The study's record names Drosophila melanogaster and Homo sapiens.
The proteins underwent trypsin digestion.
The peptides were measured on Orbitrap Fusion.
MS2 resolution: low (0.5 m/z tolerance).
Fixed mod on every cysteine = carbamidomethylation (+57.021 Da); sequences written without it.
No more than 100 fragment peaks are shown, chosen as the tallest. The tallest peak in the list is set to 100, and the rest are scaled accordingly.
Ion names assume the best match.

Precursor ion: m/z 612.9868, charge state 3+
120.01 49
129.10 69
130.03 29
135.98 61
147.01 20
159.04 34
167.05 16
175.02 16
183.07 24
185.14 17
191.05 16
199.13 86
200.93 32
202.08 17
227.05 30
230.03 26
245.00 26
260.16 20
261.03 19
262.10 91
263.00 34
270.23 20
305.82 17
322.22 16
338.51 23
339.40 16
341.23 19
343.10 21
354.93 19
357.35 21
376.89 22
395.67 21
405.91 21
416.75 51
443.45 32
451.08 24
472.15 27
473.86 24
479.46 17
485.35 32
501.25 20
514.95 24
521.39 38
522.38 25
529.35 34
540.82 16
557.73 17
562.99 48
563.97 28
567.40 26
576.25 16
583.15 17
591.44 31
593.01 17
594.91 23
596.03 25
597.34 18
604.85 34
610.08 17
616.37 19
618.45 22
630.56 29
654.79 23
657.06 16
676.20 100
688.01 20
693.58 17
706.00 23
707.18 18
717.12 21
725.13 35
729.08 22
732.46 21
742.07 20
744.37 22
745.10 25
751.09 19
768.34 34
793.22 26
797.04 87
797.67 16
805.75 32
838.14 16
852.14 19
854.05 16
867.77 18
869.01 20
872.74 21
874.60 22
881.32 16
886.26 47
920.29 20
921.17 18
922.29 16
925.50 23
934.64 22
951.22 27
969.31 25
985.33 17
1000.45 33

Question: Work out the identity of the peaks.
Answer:
imm. W 159.04
y_1 175.02
a_2 199.13
b_2 227.05
y_2 262.10
y_3 376.89
y_7++ 443.45
y_4 562.99
y_5 676.20
y_12++ 742.07
y_13++ 805.75
y_7 886.26
b_8 951.22
y_8 1000.45

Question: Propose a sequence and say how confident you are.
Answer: LIQMVHDNPILWDSR
Confidence: confident, 99%

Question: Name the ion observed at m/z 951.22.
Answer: m/z 951.22 corresponds to b_8, i.e. the first 8 residues (LIQMVHDN), charge 1+.

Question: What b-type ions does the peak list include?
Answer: b2 and b8.

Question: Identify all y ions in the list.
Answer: y1, y2, y3, y4, y5, y7, y8, y12 and y13.

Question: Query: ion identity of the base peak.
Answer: The ion y_5 accounts for m/z 676.20: the last 5 residues (LWDSR), charge 1+.